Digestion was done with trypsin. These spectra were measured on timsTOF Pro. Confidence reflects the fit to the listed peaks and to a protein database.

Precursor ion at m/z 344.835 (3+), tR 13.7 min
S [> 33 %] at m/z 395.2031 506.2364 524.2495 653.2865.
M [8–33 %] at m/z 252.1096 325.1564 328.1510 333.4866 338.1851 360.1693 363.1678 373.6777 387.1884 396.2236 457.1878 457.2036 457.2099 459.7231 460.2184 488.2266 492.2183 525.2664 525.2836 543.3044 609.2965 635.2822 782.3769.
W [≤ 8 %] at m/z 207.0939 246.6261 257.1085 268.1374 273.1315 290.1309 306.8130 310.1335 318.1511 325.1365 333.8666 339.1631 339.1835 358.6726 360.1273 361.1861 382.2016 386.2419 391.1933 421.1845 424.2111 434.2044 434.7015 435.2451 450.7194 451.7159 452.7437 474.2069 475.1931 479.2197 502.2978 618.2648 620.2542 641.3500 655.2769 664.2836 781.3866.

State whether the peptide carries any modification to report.
None.

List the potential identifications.
NHKEEGYR
Chance of being right: 99%

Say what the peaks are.
395.2031 y3
653.2865 y5
524.2495 y4
506.2364 y4-H2O
459.7231 y7++
338.1851 y2
387.1884 internal KEE
252.1096 b2
492.2183 b4-NH3
635.2822 y5-H2O
781.3866 y6
421.1845 b7-NH3++
450.7194 y7-H2O++
339.1631 parent-NH3+++
391.1933 y6++